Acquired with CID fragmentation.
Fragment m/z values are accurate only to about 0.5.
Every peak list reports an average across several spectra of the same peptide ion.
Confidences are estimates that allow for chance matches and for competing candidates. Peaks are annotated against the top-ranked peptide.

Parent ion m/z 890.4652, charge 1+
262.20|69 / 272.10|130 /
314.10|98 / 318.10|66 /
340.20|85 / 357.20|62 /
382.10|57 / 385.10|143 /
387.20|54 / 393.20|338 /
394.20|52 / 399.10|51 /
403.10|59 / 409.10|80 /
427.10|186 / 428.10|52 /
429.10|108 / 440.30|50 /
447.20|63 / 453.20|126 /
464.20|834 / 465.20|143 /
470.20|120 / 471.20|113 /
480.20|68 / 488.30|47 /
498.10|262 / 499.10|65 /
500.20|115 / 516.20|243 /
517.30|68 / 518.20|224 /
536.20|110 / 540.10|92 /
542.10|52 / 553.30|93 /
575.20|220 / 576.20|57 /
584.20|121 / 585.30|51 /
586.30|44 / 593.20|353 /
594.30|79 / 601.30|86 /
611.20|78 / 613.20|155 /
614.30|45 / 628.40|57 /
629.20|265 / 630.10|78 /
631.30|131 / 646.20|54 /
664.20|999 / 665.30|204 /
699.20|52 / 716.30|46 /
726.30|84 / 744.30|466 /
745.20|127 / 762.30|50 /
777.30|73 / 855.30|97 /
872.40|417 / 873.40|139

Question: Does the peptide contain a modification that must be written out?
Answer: No.

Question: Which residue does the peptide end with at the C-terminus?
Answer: Lysine, symbol K.

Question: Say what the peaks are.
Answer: 393.20 y3+ | 464.20 y4+ | 593.20 y5+ | 664.20 y6+ | 427.10 b4+ | 498.10 b5+ | 629.20 b6+ | 744.30 b7+ | 575.20 y5-H2O+ | 409.10 b4-H2O+ | 726.30 b7-H2O+ | 470.20 a5+ | 601.30 a6+ | 872.40 precursor-H2O+ | 394.20 y3+ isotope | 428.10 b4+ isotope | 465.20 y4+ isotope | 499.10 b5+ isotope | 576.20 y5-H2O+ isotope | 594.30 y5+ isotope | 630.10 b6+ isotope | 665.30 y6+ isotope | 745.20 b7+ isotope

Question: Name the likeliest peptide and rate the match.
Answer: LIAEAMDK (high)

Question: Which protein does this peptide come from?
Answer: Chaperonin GroEL (groEL, P0A6F5), residues 161 to 168.

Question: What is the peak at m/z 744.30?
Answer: The ion at m/z 744.30 is b7+, corresponding to the first 7 residues (LIAEAMD), charge 1+.